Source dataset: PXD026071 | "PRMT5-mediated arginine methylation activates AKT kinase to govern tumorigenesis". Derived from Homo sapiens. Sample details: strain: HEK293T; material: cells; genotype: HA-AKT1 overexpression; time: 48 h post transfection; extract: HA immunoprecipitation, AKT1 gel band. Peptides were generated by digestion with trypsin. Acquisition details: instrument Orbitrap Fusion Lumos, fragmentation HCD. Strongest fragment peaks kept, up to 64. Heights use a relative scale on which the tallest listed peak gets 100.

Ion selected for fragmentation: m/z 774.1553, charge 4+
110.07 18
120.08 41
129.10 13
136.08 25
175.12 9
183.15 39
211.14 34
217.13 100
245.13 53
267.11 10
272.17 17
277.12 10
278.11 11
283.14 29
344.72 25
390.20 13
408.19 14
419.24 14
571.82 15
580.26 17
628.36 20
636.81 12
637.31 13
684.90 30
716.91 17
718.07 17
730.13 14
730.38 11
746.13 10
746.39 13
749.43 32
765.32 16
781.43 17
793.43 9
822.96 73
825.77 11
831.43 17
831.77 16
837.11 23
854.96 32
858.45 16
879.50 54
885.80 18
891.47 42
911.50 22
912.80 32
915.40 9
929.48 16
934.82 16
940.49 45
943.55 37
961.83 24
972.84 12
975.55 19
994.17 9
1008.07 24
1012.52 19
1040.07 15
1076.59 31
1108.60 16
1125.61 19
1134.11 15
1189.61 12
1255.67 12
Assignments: 175.12 (y1) | 272.17 (y2) | 419.24 (y3) | 344.72 (y5 2+) | 716.91 (y11 2+) | 781.43 (y12 2+) | 854.96 (y13 2+) | 911.50 (y14 2+) | 975.55 (y15 2+) | 1040.07 (y16 2+) | 1108.60 (y17 2+) | 858.45 (y20 3+) | 912.80 (y21 3+) | 961.83 (y22 3+) | 211.14 (b2) | 636.81 (b10 2+) | 929.48 (y7-NH3) | 1189.61 (y9-NH3) | 684.90 (y11-CH4SO 2+) | 749.43 (y12-CH4SO 2+) | 822.96 (y13-CH4SO 2+) | 879.50 (y14-CH4SO 2+) | 943.55 (y15-CH4SO 2+) | 1008.07 (y16-CH4SO 2+) | 183.15 (a2) | 390.20 (internal LFE) | 408.19 (internal PFY) | 765.32 (internal PFYNQD) | 110.07 (immonium H) | 120.08 (immonium F) | 136.08 (immonium Y) | 637.31 (b10 2+ isotope)
Candidate sequences:
  LPFYNQDHEKLFELILM[Oxidation]EEIRFPR: 0.99
PTMs: oxidation on M17
Elemental formula: C144H217N35O39S
Intensity explained: 54%
Bond coverage: 14 of 23
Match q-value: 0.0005
From protein: RAC-alpha serine/threonine-protein kinase (AKT1, P31749)
Species: Homo sapiens